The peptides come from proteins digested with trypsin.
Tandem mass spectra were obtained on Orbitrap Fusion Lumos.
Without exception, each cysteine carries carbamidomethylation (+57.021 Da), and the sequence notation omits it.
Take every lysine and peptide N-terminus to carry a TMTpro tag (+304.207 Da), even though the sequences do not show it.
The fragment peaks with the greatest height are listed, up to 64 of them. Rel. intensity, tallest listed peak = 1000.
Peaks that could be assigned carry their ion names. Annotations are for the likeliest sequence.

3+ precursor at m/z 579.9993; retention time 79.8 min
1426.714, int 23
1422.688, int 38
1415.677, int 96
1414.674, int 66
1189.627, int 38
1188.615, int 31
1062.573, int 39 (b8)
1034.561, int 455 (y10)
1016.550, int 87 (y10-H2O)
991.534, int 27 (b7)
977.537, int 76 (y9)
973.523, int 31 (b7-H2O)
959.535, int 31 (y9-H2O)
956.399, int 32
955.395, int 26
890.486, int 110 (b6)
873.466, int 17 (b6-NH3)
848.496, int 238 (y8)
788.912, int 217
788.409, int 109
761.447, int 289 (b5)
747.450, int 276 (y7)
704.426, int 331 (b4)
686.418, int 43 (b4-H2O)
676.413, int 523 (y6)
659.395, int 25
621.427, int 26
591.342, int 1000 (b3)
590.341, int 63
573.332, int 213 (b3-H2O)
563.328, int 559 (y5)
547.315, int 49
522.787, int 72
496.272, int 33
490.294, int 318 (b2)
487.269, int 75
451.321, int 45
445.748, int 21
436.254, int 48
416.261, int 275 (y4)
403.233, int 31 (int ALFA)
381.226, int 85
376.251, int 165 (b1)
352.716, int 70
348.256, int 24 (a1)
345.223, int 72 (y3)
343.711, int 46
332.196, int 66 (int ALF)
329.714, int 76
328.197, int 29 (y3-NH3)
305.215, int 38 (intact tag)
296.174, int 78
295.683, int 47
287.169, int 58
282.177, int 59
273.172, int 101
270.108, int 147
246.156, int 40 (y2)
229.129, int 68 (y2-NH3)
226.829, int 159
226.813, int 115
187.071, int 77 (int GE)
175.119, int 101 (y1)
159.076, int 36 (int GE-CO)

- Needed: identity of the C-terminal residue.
  Arginine [R].

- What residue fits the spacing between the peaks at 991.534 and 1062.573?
  Spacing 71.039 -> alanine (A), residue mass 71.037.

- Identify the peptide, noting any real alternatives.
  ANTLGETALFAVAR [0.99]

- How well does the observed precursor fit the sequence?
  Theory gives m/z 579.9988; the error is then +0.9 ppm.